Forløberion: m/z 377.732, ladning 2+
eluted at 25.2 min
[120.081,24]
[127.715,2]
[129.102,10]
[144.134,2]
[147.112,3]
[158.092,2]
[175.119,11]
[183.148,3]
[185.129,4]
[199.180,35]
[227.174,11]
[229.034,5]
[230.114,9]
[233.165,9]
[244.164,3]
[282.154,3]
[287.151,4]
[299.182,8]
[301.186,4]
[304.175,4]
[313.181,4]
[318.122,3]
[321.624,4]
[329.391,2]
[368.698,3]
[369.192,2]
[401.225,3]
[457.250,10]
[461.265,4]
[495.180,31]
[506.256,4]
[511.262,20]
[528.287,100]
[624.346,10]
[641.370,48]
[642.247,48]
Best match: LLAPQGR
Reliability: 0.90
Mods: none | Chemical formula: C33H59N11O9 | Calculated monoisotopic mass: 753.4497 Da | Intensity explained: 56%
Peak assignments:
[120.081,24] <unknown>
[127.715,2] <unknown>
[129.102,10] <unknown>
[144.134,2] <unknown>
[147.112,3] <unknown>
[158.092,2] <y1-NH3>
[175.119,11] <y1>
[183.148,3] <unknown>
[185.129,4] <internal-LA>
[199.180,35] <a2>
[227.174,11] <b2>
[229.034,5] <unknown>
[230.114,9] <unknown>
[233.165,9] <unknown>
[244.164,3] <unknown>
[282.154,3] <unknown>
[287.151,4] <unknown>
[299.182,8] <unknown>
[301.186,4] <unknown>
[304.175,4] <unknown>
[313.181,4] <unknown>
[318.122,3] <unknown>
[321.624,4] <unknown>
[329.391,2] <unknown>
[368.698,3] <unknown>
[369.192,2] <unknown>
[401.225,3] <unknown>
[457.250,10] <y4>
[461.265,4] <unknown>
[495.180,31] <unknown>
[506.256,4] <unknown>
[511.262,20] <y5-NH3>
[528.287,100] <y5>
[624.346,10] <y6-NH3>
[641.370,48] <y6>
[642.247,48] <unknown>

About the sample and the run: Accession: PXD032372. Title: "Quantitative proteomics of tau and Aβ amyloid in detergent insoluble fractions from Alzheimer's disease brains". Sample from Homo sapiens. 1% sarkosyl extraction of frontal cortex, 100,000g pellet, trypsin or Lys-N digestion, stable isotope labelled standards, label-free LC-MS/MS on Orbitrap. Conditions of this sample: material: frontal cortex; clinical group: Alzheimer's disease. The digesting enzyme was trypsin. The measurements used Orbitrap Eclipse as the mass spectrometer and HCD for fragmentation.